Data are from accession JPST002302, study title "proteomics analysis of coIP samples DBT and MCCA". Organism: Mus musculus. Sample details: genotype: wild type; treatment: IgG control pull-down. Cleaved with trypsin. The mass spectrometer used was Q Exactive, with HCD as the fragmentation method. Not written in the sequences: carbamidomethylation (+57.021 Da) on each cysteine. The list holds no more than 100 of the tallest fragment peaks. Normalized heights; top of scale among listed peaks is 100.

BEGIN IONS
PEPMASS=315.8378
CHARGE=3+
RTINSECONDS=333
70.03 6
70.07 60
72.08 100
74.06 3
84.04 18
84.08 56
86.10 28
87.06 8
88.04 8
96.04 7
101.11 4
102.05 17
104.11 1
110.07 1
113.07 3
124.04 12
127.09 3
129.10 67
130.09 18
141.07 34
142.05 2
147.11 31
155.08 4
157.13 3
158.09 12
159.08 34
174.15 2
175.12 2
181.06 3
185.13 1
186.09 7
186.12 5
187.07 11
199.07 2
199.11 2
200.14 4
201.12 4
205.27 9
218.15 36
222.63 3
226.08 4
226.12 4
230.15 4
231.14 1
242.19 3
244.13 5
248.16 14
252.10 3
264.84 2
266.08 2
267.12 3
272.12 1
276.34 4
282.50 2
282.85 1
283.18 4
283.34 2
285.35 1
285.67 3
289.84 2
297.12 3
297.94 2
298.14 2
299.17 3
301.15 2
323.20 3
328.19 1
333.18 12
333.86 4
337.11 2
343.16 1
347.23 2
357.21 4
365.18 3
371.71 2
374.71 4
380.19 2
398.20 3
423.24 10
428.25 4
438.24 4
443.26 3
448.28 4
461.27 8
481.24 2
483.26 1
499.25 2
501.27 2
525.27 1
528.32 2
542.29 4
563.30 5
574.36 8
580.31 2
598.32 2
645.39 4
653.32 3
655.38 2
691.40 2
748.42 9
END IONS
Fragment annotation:
- y1, 147.11
- y1²⁺, 74.06
- y2, 218.15
- y3, 333.18
- y4, 461.27
- y4²⁺, 231.14
- y5, 574.36
- y6, 645.39
- y6²⁺, 323.20
- b2, 187.07
- y1-H2O, 129.10
- y1-NH3, 130.09
- y2-H2O, 200.14
- y2-NH3, 201.12
- y4-H2O, 443.26
- y4-NH3²⁺, 222.63
- y7-NH3²⁺, 371.71
- a2, 159.08
- int(NAL), 299.17
- int(LKD), 357.21
- int(ALKD), 428.25
- E-H2O immonium, 84.04
- K-NH3 immonium, 84.08
- L/I immonium, 86.10
- N immonium, 87.06
- D immonium, 88.04
- K immonium, 101.11
- E immonium, 102.05
Assignment: GENALKDAK
Confidence in the match: 99%
Calculated mass: 944.4927 Da
Intensity explained: 48%
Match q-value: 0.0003
Organism: Homo sapiens
Measured neutral mass: 944.492 Da
Probably co-isolated: VPGKDTVTK/3 at m/z 315.52, with y2 248.16, y3 347.23, y4 448.28, y5 563.30, b6 598.32, y6 691.40, y7 748.42